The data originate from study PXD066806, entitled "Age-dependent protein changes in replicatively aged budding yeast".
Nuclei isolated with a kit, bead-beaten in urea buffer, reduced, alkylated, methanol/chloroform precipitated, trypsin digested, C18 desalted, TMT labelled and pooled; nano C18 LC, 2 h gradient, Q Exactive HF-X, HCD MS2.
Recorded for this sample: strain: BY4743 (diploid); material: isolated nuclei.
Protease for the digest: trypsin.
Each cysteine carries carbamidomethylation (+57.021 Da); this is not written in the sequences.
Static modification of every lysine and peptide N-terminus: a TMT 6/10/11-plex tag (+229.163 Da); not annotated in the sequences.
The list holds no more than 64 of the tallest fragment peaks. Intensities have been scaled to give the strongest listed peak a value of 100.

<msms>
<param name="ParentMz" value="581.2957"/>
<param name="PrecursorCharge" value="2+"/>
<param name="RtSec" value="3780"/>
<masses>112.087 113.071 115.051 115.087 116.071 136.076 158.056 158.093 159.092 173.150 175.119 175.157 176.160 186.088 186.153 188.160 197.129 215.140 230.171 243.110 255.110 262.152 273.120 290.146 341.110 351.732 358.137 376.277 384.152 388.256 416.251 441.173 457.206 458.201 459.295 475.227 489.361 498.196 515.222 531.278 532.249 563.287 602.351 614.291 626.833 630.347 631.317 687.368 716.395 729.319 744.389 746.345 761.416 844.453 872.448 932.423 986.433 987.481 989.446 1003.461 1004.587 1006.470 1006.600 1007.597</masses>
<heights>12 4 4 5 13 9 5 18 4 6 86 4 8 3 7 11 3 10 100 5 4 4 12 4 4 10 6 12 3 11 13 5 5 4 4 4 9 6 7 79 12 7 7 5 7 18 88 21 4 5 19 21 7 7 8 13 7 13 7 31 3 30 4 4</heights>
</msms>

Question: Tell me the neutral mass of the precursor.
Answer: From (m/z − 1.00728) × 2 we get 1160.577 Da.

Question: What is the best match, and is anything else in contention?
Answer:
#1 WDVGGQDR (secure)

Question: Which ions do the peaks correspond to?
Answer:
  112.09 Imm-R-NH3
  115.05 int(GG)
  158.09 y1-NH3
  159.09 Imm-W
  175.12 y1
  186.09 int(GQ)
  230.17 whole tag
  243.11 int(GGQ)
  273.12 y2-NH3
  290.15 y2
  358.14 int(GGQD)
  388.26 a1
  416.25 b1
  458.20 y4-NH3
  475.23 y4
  515.22 y5-NH3
  531.28 b2
  532.25 y5
  602.35 a3
  614.29 y6-NH3
  630.35 b3
  631.32 y6
  687.37 b4
  716.40 a5
  729.32 y7-NH3
  744.39 b5
  746.35 y7
  844.45 a6
  872.45 b6
  987.48 b7